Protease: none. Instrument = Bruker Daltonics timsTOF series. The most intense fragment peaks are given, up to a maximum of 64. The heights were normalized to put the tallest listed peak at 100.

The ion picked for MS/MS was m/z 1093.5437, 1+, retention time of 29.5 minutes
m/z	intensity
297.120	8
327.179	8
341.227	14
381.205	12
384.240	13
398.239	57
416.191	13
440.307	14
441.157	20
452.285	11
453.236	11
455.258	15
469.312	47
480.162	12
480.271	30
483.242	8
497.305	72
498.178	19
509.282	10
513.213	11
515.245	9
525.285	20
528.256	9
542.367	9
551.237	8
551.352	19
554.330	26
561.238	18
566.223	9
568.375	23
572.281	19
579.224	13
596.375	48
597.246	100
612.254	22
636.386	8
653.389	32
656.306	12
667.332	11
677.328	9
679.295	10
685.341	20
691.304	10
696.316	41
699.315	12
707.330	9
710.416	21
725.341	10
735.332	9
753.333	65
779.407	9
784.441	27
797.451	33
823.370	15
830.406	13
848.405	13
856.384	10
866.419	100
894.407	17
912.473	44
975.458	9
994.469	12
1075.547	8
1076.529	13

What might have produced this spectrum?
{"VQIGVVGGSDY": "confident"}

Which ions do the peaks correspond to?
398.239,b4
441.157,y4
469.312,a5
480.162,y5-H2O
480.271,b5-NH3
497.305,b5
498.178,y5
568.375,a6
579.224,y6-H2O
596.375,b6
597.246,y6
653.389,b7
696.316,y7
710.416,b8
735.332,y8-H2O
753.333,y8
797.451,b9
848.405,y9-H2O
866.419,y9
912.473,b10
994.469,y10
1075.547,prec-H2O
1076.529,prec-NH3

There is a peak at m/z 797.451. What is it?
m/z 797.451 is assigned as b9, that is, the first 9 residues (VQIGVVGGS), charge 1+.

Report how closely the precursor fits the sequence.
The calculated m/z is 1093.5524, so the error is -8.0 ppm.